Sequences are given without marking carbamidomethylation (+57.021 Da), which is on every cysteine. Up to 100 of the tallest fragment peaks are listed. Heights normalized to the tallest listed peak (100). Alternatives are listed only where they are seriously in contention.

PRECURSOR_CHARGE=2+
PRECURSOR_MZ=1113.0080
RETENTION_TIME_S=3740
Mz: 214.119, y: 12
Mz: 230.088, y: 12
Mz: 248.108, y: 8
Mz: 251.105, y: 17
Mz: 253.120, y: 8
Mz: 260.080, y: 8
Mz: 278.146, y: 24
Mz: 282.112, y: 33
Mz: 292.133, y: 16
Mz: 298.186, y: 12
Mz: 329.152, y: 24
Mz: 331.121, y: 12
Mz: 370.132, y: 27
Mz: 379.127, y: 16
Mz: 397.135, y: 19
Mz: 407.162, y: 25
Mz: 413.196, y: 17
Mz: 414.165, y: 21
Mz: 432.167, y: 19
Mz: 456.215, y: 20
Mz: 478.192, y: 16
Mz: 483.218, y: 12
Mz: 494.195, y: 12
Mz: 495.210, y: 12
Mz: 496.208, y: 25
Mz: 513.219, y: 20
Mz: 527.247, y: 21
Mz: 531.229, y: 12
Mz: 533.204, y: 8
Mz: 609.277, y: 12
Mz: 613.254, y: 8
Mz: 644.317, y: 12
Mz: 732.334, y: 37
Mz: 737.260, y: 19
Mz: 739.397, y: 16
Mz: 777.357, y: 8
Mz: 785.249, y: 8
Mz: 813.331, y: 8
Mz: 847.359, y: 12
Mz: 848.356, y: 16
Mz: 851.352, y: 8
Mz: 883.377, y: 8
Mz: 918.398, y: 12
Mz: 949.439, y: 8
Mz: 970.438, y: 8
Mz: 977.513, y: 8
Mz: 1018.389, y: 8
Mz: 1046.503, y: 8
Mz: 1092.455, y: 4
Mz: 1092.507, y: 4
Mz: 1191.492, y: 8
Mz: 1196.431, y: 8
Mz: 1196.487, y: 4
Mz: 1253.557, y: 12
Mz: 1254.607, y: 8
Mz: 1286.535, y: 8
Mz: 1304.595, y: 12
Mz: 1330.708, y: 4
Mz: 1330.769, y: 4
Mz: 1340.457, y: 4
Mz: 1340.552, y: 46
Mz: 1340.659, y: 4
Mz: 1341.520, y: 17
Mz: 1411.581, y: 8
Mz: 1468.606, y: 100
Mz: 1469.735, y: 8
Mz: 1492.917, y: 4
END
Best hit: VNDTTILGASGDYADYQYMK (prob. 99%)
Monoisotopic mass: 2223.9994 Da | Mass error: +0.9 ppm | Intensity explained: 32% | Backbone bonds with an ion: 10 of 19 | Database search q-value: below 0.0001 | Measured neutral mass: 2224.001 Da | Residues whose order the peaks leave open: V1-N2, T4-I6, S10-G11, D12-Y13, Y16-K20
Peaks accounted for: y13 1468.61 | y11 1340.55 | y5 732.33 | b3 329.15 | int(ADYQ) 478.19 | b7-H2O 739.40 | y6 847.36 | b2 214.12 | int(NDT) 331.12 | y7 918.40 | b6 644.32 | y12 1411.58 | y9 1196.49

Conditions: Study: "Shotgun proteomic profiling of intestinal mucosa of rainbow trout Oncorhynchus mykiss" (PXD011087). This one is from Oncorhynchus mykiss. Sample conditions: material: posterior intestinal mucosa; treatment: Yersinia ruckeri biotype 2 (A7959-11) bath exposure; time: 3 days post exposure; extract: FASP tryptic digest. The proteins were cleaved with trypsin. Mass spectrometer: TripleTOF 5600.